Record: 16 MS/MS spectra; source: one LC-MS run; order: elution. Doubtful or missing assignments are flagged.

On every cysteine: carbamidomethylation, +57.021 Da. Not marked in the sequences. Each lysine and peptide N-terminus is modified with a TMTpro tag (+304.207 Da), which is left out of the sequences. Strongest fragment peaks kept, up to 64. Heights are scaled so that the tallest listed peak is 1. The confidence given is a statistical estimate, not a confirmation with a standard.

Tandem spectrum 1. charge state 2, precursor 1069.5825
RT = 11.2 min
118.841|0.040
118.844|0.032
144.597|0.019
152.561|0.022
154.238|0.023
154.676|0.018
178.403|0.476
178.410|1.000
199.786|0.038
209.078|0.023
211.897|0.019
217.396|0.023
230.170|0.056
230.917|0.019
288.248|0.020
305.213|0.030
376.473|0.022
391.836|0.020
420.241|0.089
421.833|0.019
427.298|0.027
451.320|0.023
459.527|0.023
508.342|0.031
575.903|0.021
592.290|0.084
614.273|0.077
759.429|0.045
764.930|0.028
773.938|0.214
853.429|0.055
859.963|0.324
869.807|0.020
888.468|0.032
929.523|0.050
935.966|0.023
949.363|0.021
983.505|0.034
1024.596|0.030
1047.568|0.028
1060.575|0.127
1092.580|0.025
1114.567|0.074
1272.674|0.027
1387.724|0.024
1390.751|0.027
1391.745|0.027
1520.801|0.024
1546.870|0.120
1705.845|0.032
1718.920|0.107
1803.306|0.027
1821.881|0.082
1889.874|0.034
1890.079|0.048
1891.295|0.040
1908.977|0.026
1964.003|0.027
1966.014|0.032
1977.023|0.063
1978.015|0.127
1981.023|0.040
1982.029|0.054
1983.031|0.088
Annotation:
451.320: y1+
508.342: y2+
888.468: y5+
1114.567: y7+
1546.870: y8+
773.938: y8++
1718.920: y10+
859.963: y10++
420.241: b1+
592.290: b3+
1024.596: b4+
764.930: y8-H2O++
1060.575: precursor-H2O++
305.213: intact tag
Call: DGDKPEETQGK with a sodium ion in place of a proton (+21.982 Da); the site is not settled
Confidence: 90%

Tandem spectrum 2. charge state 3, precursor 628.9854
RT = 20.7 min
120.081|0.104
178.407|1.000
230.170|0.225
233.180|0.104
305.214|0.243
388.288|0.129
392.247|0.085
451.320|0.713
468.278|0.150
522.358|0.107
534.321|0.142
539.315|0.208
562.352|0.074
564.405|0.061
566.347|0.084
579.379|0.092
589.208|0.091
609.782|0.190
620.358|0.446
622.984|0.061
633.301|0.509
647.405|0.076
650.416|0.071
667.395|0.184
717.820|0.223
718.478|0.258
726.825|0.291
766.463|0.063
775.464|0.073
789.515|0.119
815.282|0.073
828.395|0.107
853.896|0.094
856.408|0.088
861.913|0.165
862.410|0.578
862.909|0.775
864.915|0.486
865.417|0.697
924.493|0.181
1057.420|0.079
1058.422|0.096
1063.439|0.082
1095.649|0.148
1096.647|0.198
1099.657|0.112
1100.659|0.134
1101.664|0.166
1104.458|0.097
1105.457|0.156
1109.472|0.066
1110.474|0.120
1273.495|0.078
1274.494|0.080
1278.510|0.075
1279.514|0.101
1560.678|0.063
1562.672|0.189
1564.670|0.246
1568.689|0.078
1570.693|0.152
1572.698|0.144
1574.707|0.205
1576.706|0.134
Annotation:
451.320: y1+
566.347: y2+
667.395: y3+
633.301: y8++
392.247: b1+
620.358: b3+
622.984: precursor-H2O+++
305.214: intact tag
Call: SIDSNPYDTDK + a sodium ion in place of a proton (+21.982 Da) (site open)
Confidence: 90%

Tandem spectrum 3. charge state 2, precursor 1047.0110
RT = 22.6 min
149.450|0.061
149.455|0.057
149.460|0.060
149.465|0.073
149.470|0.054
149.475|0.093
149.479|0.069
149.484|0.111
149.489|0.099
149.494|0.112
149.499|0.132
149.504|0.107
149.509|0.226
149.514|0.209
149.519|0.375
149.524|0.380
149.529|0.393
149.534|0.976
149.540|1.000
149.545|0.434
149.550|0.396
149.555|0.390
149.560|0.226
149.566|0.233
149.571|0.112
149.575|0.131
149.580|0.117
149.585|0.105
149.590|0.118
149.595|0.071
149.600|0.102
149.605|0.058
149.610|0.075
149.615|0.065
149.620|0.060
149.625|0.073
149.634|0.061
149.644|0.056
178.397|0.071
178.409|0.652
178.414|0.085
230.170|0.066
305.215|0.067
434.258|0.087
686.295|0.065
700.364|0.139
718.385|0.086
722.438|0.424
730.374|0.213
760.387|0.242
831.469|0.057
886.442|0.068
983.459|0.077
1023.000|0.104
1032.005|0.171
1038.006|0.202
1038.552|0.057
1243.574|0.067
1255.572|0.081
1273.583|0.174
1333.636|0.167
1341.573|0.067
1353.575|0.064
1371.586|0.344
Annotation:
722.438: y4+
434.258: b1+
718.385: b3+
831.469: b4+
1371.586: b9+
686.295: b9++
1353.575: b9-H2O+
1038.006: precursor-H2O++
305.215: intact tag
Call: EFHLNESGDPSSK with a calcium ion in place of two protons (+37.947 Da) (unlocalised)
Confidence: 35%

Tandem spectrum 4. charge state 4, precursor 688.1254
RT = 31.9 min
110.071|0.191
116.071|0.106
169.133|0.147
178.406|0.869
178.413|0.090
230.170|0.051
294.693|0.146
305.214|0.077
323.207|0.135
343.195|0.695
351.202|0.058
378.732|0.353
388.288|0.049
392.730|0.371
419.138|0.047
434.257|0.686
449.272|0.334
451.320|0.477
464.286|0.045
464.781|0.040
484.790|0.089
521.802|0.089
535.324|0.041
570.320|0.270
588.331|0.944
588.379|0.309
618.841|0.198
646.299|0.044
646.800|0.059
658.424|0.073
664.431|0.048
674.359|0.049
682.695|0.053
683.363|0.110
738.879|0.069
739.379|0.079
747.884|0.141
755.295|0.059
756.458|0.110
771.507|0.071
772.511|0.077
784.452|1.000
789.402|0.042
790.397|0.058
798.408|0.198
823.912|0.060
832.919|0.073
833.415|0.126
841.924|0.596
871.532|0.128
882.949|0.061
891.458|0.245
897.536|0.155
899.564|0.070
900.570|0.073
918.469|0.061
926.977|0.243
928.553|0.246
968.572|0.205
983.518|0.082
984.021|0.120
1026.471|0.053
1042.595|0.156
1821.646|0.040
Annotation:
451.320: y1+
588.379: y2+
294.693: y2++
871.532: y5+
928.553: y6+
464.781: y6++
1042.595: y7+
521.802: y7++
618.841: y9++
683.363: y10++
747.884: y11++
798.408: y12++
841.924: y13++
891.458: y14++
926.977: y15++
983.518: y16++
434.257: b1+
588.331: b3+
784.452: b5+
897.536: b6+
968.572: b7+
674.359: y10-H2O++
738.879: y11-H2O++
789.402: y12-H2O++
832.919: y13-H2O++
833.415: y13-NH3++
882.949: y14-NH3++
918.469: y15-NH3++
570.320: b3-H2O+
756.458: a5+
351.202: internal PGPV
464.286: internal PGPVL
535.324: internal PGPVLA
110.071: imm(H)
305.214: intact tag
739.379: y11-H2O++ iso1
984.021: y16++ iso1
Call: EPGPVLAVSTEEGHNGPSVHK
Confidence: 99%
Bonds covered: 15 of 20

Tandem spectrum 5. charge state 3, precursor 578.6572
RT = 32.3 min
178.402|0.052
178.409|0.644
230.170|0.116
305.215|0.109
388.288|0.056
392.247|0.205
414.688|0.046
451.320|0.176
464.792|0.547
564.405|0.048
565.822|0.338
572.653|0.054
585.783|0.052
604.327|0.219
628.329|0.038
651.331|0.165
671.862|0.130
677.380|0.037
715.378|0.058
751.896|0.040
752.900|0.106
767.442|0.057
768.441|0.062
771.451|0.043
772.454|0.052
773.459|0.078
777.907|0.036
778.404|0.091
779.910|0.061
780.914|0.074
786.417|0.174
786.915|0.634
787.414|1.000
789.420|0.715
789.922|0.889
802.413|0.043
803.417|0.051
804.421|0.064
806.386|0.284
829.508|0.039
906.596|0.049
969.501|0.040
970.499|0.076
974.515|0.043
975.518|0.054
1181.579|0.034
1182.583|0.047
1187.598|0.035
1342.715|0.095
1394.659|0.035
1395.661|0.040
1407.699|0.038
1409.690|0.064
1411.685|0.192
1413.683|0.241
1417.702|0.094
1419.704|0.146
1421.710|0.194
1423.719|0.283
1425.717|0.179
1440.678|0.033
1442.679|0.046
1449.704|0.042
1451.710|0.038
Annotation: nothing assigned
Call: unassigned

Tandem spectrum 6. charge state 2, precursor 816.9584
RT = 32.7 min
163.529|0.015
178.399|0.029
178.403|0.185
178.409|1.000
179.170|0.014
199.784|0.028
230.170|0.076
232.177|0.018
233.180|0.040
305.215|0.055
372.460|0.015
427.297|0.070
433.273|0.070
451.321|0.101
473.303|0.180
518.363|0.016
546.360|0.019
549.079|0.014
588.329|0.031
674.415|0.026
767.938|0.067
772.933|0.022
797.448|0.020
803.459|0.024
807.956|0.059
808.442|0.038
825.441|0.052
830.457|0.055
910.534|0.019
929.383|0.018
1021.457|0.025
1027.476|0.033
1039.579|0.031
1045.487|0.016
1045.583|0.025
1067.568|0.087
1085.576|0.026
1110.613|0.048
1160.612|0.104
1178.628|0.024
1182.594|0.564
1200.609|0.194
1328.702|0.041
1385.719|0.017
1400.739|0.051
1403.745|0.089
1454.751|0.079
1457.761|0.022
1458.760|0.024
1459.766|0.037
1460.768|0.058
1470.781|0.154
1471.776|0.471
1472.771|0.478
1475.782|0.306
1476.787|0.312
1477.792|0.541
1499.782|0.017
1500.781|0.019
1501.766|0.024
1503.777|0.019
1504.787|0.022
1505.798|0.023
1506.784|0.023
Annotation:
451.321: y1+
588.329: y2+
830.457: y4+
433.273: b1+
546.360: b2+
674.415: b3+
803.459: b4+
1045.583: b6+
1182.594: b7+
518.363: a2+
807.956: precursor-H2O++
808.442: precursor-NH3++
305.215: intact tag
Call: QLQELEDK with a sodium ion in place of a proton (+21.982 Da); the site is not settled
Confidence: 90%

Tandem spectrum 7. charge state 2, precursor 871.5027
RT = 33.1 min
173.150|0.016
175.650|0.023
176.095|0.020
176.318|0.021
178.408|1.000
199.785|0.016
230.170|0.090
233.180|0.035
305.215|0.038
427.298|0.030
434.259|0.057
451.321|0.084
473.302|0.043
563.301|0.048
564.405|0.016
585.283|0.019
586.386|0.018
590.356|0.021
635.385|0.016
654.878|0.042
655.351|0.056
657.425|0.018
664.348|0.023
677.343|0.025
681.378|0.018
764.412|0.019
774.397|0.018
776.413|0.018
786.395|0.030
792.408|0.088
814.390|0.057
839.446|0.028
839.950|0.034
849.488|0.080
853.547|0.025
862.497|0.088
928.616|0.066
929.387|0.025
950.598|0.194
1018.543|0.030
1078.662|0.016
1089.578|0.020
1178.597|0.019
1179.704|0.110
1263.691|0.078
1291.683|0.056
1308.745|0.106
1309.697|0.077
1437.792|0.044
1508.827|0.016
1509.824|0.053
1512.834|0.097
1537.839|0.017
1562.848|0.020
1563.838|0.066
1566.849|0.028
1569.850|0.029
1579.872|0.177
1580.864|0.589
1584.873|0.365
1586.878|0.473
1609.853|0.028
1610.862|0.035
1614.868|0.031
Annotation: nothing assigned
Call: no peptide assigned

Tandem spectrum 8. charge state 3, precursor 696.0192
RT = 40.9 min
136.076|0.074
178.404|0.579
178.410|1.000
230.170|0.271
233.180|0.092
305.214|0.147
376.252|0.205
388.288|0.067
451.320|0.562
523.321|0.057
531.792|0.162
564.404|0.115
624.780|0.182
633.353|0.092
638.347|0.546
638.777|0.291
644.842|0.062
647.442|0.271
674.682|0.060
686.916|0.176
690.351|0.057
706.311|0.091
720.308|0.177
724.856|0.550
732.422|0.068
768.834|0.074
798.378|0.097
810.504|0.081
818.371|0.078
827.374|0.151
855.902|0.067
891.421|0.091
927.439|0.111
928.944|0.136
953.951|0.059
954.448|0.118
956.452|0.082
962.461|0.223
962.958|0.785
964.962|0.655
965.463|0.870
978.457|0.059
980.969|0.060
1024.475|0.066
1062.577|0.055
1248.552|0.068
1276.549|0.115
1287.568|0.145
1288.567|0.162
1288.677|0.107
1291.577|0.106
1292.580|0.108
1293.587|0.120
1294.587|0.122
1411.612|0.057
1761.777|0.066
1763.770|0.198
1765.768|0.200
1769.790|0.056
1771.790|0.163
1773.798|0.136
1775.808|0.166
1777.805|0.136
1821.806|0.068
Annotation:
451.320: y1+
647.442: y3+
810.504: y4+
1062.577: y6+
531.792: y6++
1288.677: y8+
644.842: y8++
724.856: y9++
855.902: y11++
376.252: b1+
523.321: b2+
638.347: b3+
798.378: b4+
1024.475: b6+
1276.549: b8+
1248.552: a8+
136.076: imm(Y)
305.214: intact tag
Call: AFDCPETEYPVK with a sodium ion in place of a proton (+21.982 Da) (unlocalised)
Confidence: 90%

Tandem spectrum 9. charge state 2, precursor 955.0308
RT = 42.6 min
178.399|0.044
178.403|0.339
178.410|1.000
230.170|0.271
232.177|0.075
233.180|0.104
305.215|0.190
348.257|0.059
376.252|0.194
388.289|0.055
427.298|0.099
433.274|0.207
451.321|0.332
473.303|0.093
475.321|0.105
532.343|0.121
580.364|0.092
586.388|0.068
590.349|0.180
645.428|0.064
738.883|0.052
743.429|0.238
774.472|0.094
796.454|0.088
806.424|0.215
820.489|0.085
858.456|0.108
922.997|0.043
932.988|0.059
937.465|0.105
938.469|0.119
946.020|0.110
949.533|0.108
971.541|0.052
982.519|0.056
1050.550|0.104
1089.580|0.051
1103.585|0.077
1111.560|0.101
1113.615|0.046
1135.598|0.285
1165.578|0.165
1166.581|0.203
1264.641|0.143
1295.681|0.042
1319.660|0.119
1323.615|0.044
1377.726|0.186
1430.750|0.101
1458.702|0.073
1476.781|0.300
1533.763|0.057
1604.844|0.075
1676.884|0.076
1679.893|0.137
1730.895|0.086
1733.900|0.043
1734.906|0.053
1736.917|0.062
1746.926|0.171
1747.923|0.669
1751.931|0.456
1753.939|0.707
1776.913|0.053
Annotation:
451.321: y1+
949.533: y5+
1135.598: y7+
1264.641: y8+
1377.726: y9+
1476.781: y10+
433.274: b1+
532.343: b2+
645.428: b3+
774.472: b4+
1111.560: b7+
1295.681: b9+
946.020: precursor-H2O++
305.215: intact tag
Call: QVLEGEEIAYK and a sodium ion in place of a proton (+21.982 Da), position not fixed by the fragments
Confidence: 90%

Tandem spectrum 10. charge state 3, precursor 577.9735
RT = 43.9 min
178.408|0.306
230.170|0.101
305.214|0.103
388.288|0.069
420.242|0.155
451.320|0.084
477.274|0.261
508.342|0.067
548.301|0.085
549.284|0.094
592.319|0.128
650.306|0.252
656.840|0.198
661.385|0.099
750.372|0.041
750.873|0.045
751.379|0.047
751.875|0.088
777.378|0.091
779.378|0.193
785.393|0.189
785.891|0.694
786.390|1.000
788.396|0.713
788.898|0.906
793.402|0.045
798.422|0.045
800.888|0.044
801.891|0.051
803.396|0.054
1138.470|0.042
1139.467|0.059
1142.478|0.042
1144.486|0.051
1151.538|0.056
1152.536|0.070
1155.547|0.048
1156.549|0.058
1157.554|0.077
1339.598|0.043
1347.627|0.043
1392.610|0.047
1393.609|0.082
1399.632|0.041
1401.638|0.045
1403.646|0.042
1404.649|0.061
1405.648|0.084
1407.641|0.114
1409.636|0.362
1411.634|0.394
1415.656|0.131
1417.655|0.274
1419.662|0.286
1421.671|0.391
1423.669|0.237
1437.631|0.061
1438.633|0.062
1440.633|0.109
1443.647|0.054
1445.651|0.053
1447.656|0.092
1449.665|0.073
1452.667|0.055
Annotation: nothing assigned
Call: unassigned

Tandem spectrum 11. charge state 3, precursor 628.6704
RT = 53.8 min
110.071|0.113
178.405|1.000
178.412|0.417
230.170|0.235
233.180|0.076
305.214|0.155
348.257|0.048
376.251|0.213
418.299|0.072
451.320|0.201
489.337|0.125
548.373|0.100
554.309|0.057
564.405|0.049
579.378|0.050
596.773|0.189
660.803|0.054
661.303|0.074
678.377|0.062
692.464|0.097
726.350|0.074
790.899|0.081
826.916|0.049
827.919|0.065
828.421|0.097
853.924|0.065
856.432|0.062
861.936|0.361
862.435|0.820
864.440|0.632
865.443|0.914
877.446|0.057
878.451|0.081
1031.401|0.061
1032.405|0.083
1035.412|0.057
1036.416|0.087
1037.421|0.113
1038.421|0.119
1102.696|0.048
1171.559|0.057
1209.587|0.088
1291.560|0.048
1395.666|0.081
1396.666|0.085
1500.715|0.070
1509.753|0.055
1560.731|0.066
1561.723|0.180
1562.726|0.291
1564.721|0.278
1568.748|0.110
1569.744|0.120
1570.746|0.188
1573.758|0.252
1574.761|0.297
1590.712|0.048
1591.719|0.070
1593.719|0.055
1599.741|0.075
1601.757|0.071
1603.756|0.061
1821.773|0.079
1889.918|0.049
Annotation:
451.320: y1+
564.405: y2+
692.464: y3+
1209.587: y7+
1395.666: y8+
376.251: b1+
489.337: b2+
348.257: a1+
305.214: intact tag
1396.666: y8+ iso1
Call: AIWGYCDQLK, carrying a sodium ion in place of a proton (+21.982 Da) at an undetermined site
Confidence: 40%

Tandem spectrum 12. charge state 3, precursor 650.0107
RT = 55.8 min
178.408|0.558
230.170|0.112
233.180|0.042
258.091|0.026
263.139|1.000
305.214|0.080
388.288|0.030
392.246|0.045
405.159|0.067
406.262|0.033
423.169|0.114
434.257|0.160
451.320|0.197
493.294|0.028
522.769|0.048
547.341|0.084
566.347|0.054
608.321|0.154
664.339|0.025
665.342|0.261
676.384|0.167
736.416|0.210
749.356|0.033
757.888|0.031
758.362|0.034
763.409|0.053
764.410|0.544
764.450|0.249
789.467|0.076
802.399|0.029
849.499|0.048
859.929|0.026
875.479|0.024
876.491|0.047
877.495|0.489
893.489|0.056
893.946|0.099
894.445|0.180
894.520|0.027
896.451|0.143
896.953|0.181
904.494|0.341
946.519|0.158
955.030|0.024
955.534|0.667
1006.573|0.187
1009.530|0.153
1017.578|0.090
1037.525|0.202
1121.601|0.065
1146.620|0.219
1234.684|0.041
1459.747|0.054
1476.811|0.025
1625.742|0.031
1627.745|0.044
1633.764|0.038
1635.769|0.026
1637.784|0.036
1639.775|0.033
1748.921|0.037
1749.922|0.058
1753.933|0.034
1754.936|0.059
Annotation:
451.320: y1+
566.347: y2+
764.450: y4+
522.769: y6++
757.888: y10++
434.257: b1+
547.341: b2+
676.384: b3+
789.467: b4+
904.494: b5+
1017.578: b6+
406.262: a1+
305.214: intact tag
Call: EIEIDIEPTDK and a potassium ion in place of a proton (+37.956 Da), position not fixed by the fragments
Confidence: 90%

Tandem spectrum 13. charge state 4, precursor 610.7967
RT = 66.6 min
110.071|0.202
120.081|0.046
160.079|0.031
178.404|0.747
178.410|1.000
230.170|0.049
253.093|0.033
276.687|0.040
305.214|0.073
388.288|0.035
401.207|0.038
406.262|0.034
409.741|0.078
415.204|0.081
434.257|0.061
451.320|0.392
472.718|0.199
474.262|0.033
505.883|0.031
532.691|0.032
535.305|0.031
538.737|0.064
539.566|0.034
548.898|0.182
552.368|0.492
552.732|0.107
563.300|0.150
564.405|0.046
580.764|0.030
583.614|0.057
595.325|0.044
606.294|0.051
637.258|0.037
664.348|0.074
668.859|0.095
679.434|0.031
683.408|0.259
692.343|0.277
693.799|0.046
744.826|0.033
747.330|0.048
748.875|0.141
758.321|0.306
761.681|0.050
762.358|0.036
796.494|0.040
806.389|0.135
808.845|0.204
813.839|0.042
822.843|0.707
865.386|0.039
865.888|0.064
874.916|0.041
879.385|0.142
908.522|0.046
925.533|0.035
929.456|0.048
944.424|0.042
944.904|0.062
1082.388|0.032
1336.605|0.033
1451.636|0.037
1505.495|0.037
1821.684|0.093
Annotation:
451.320: y1+
552.368: y2+
276.687: y2++
683.408: y3+
796.494: y4+
925.533: y5+
595.325: y7++
668.859: y8++
748.875: y9++
806.389: y10++
874.916: y11++
583.614: y11+++
434.257: b1+
563.300: b2+
692.343: b3+
415.204: b4++
944.424: b5+
472.718: b5++
552.732: b6++
758.321: b9++
822.843: b10++
879.385: b11++
944.904: b12++
813.839: b10-H2O++
406.262: a1+
535.305: a2+
664.348: a3+
606.294: precursor-H2O++++
253.093: internal HD
110.071: imm(H)
120.081: imm(F)
305.214: intact tag
Call: EEEHDCFLEEIMTK with a sodium ion in place of a proton (+21.982 Da) (unlocalised)
Confidence: 90%

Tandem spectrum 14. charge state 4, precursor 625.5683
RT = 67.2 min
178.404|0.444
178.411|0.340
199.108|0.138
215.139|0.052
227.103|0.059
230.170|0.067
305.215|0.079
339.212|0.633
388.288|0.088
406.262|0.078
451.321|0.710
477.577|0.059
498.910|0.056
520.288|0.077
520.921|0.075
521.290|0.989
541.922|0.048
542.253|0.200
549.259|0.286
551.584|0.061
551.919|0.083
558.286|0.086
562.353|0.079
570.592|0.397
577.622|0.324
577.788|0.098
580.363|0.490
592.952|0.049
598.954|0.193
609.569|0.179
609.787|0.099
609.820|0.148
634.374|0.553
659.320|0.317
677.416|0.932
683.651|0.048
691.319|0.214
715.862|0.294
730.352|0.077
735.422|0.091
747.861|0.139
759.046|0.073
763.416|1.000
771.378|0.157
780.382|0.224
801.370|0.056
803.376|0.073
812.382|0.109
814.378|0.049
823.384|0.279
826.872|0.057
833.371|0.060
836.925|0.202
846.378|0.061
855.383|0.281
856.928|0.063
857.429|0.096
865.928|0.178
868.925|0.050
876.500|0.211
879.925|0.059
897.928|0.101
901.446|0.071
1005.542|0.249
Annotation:
451.321: y1+
580.363: y2+
677.416: y3+
339.212: y3++
609.787: y8++
691.319: y9++
747.861: y10++
812.382: y11++
868.925: y12++
406.262: b1+
521.290: b2+
634.374: b3+
763.416: b4+
876.500: b5+
1005.542: b6+
562.353: y2-H2O+
577.788: y8-CH4SO++
659.320: y9-CH4SO++
715.862: y10-CH4SO++
780.382: y11-CH4SO++
803.376: y11-H2O++
836.925: y12-CH4SO++
735.422: a4+
609.569: precursor-CH4SO++++
199.108: internal PE-CO
227.103: internal PE
305.215: intact tag
609.820: precursor-CH4SO++++ iso1
Call: TDIELEIYGM(ox)EGIPEK + a calcium ion in place of two protons (+37.947 Da) (site open)
Confidence: 90%

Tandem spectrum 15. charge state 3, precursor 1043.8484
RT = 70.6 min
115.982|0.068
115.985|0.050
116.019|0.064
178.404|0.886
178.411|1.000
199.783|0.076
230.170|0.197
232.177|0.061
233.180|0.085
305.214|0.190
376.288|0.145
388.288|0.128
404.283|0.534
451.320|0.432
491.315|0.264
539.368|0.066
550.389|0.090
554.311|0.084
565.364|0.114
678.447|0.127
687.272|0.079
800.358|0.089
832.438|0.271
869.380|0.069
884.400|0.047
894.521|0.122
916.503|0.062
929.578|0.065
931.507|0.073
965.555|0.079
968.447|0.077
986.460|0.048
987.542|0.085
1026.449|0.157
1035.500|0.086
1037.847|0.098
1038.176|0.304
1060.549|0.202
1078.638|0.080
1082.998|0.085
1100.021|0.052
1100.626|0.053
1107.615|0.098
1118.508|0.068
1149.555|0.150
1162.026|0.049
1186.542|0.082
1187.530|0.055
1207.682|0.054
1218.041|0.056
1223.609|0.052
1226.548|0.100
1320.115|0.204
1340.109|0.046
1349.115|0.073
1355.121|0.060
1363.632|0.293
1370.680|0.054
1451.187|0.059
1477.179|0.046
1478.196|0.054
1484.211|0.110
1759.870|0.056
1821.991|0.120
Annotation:
451.320: y1+
565.364: y2+
678.447: y3+
894.521: y5+
965.555: y6+
1078.638: y7+
1759.870: y12+
1035.500: y14++
1100.021: y15++
1149.555: y16++
1320.115: y19++
1363.632: y20++
404.283: b1+
491.315: b2+
832.438: b5+
931.507: b6+
1060.549: b7+
1223.609: b8+
1370.680: b9+
1355.121: y20-NH3++
376.288: a1+
1037.847: precursor-H2O+++
1038.176: precursor-NH3+++
305.214: intact tag
Call: VSPEDVEYFNCQQELASELNK + a sodium ion in place of a proton (+21.982 Da) (site open)
Confidence: 90%

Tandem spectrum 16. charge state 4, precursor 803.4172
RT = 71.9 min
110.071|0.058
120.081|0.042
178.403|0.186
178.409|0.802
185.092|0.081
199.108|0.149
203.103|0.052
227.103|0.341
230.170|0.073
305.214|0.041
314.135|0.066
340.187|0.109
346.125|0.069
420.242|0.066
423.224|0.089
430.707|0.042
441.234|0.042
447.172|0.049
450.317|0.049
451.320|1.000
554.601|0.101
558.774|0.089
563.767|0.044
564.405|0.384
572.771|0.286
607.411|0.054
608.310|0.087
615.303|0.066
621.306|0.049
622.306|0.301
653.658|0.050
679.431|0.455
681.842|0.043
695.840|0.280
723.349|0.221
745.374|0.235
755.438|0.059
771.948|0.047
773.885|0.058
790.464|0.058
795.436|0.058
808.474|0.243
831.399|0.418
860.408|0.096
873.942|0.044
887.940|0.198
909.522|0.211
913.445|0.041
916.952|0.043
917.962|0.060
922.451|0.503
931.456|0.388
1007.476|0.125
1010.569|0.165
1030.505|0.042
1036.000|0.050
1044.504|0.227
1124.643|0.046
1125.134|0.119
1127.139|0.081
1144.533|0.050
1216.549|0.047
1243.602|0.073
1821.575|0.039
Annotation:
451.320: y1+
564.405: y2+
679.431: y3+
808.474: y4+
909.522: y5+
1010.569: y6+
420.242: b1+
723.349: b4+
860.408: b5+
430.707: b5++
1007.476: b6+
1144.533: b7+
572.771: b7++
1243.602: b8+
622.306: b8++
695.840: b9++
745.374: b10++
773.885: b11++
831.399: b12++
554.601: b12+++
887.940: b13++
931.456: b14++
621.306: b14+++
653.658: b15+++
1044.504: b16++
790.464: y4-H2O+
563.767: b7-H2O++
922.451: b14-H2O++
1036.000: b16-NH3++
185.092: internal SP
199.108: internal PE-CO
203.103: internal TT
227.103: internal PE
314.135: internal SPE
340.187: internal PEI
346.125: internal TED
441.234: internal PEIT
447.172: internal TTED
110.071: imm(H)
120.081: imm(F)
305.214: intact tag
Call: DTSN(deam)HFHVFVGDLSPEITTEDIK
Confidence: 95%
Bonds covered: 20 of 22

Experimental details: Material from Homo sapiens was analysed. The protease used was trypsin. Instrument: Orbitrap Fusion Lumos; fragmentation: HCD.